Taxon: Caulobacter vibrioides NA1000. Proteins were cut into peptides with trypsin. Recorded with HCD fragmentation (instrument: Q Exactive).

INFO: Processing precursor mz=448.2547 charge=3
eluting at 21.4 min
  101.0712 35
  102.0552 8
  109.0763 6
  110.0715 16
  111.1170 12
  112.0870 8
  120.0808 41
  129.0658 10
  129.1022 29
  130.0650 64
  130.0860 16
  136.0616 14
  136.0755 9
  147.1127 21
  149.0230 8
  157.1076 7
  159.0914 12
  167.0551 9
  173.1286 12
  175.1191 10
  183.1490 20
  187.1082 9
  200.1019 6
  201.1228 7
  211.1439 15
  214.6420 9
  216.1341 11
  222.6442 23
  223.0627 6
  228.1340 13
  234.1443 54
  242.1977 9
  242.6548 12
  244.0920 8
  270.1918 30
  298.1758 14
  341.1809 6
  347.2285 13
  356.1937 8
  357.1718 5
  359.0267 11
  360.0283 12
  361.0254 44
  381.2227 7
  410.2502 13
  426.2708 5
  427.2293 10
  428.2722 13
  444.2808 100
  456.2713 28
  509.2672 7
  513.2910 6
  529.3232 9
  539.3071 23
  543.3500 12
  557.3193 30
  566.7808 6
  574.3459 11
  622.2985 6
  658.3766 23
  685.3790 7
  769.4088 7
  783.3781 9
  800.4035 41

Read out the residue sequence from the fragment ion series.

The 3+ precursor ion, m/z 448.2547, has neutral mass 1341.742 Da.

With water plus a proton (19.018) as the starting point, the y ladder from the C-terminus reads:
y1 147.1127: +128.0949 = K
y2 234.1443: +87.0316 = S
y3 347.2285: +113.0842 = L/I
y4 444.2808: +97.0523 = P
y5 543.3500: +99.0692 = V
y6 658.3766: +115.0266 = D
Spacing between the final y ion and MH+: 684.37 = unidentified residues

b-ion ladder, read starting at the N-terminus, from a single proton (1.007):
b2 270.1918: +269.1845 = a mass that would fit L/I + R
b3 456.2713: +186.0795 = W
b4 557.3193: +101.0480 = T
b5 685.3790: +128.0597 = Q
b6 800.4035: +115.0245 = D

The steps fix (269.1845 Da)WTQDVPLSK, where a mass stands for residues that they leave open. L stands for leucine or isoleucine, which have the same mass.

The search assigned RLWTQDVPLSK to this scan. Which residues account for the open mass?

269.1845 = RL (calculated 269.185)
The whole peptide comes to 1341.740 Da, against 1341.742 measured.

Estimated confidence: 0.99
Labelled peaks: imm Q at 101.0712, imm R-NH3 at 112.0870, y1-H2O at 129.1022, y1-NH3 at 130.0860, y1 at 147.1127, imm W at 159.0914, internal-LS-CO at 173.1286, internal-PL-CO at 183.1490, internal-LS at 201.1228, internal-PL at 211.1439, y2-H2O at 216.1341, y4++ at 222.6442, y2 at 234.1443, a2 at 242.1977, internal-QD at 244.0920, b2 at 270.1918, internal-PLS at 298.1758, y3 at 347.2285, y4-H2O at 426.2708, a3 at 428.2722, y4 at 444.2808, b3 at 456.2713, a4 at 529.3232, b4-H2O at 539.3071, y5 at 543.3500, b4 at 557.3193, y6 at 658.3766, b5 at 685.3790, y7-NH3 at 769.4088, b6-NH3 at 783.3781, b6 at 800.4035